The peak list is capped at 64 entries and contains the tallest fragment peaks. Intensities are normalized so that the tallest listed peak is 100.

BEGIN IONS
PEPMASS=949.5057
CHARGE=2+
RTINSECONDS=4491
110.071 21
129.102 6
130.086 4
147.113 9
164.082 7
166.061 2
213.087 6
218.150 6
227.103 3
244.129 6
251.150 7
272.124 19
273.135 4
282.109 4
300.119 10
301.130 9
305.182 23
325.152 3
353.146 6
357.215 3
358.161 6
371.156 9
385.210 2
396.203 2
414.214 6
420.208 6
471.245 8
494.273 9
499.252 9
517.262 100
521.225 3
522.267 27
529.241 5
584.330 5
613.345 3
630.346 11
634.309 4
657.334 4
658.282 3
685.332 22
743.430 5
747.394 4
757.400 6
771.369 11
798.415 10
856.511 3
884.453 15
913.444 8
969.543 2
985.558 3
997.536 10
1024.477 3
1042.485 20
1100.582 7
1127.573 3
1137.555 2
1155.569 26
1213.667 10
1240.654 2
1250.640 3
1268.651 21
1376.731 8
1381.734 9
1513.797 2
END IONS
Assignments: immonium H 110.071, y1-H2O 129.102, y1-NH3 130.086, y1 147.113, internal PD 213.087, y2 218.150, a3 244.129, internal IH 251.150, b3 272.124, internal HY-CO 273.135, internal PDS-H2O 282.109, internal PDS 300.119, internal HY 301.130, y3 305.182, a4 357.215, internal IDE 358.161, internal PDSA 371.156, b4 385.210, internal IHY 414.214, y4 420.208, internal IDEL 471.245, a5 494.273, y5-H2O 499.252, y5 517.262, internal YIDE 521.225, b5 522.267, internal HYID 529.241, y6 630.346, a6 657.334, b6 685.332, y7 743.430, y13++ 757.400, b7 798.415, y8 856.511, b8 913.444, y9 985.558, b9-H2O 1024.477, b9 1042.485, y10 1100.582, a10 1127.573, b10-H2O 1137.555, b10 1155.569, y11 1213.667, a11 1240.654, b11-H2O 1250.640, b11 1268.651, y12 1376.731, b12 1381.734, y13 1513.797
Sequences that fit:
1. N(+0.98)GVIHYIDELLIPDSAK (prob. 99%)
Matched intensity: 87%; Bond coverage: 14 of 16; Species: Homo sapiens; Observed mass: 1896.997 Da; Stretches of unproven order: N1-V3

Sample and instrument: The sample originates from Homo sapiens. Sample conditions: clinical group: histologically normal; time: adult; material: lung; extract: basic reversed-phase peptide fractionation; method: basic reversed-phase fractionation, LTQ Orbitrap Velos; fraction: 18. Tandem mass spectra were obtained by HCD.